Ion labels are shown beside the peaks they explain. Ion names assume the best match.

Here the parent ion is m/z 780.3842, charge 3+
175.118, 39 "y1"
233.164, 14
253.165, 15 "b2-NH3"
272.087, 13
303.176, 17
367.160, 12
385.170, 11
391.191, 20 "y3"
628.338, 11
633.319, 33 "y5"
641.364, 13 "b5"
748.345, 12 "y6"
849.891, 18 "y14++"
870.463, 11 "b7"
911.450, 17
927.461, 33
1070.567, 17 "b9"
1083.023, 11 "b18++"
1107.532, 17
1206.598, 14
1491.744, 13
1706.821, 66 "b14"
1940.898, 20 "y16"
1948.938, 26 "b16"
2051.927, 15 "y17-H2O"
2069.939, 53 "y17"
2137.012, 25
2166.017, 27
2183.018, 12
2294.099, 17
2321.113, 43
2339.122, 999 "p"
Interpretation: IRELETQISELQEDLESER, carrying a sodium ion in place of a proton (+21.982 Da) at an undetermined site
Confidence in the match: 90%
Protein: Myosin-9 (Myh9, Q62812) | Position in protein: 1106-1124

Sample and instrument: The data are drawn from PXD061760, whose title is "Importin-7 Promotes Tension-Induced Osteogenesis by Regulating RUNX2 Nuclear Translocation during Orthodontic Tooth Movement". Organism(s): Rattus norvegicus. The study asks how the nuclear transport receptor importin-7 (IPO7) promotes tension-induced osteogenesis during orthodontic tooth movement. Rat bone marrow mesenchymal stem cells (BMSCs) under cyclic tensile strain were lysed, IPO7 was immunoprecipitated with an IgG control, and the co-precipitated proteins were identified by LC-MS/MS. Recorded for this sample: material: bone marrow mesenchymal stem cells (lysate); pull-down: anti-IPO7 antibody; extract: immunoprecipitate. Enzyme: trypsin. Run on Q Exactive. Fragment m/z values are singly charged equivalents where a charge could be assigned, and as recorded otherwise.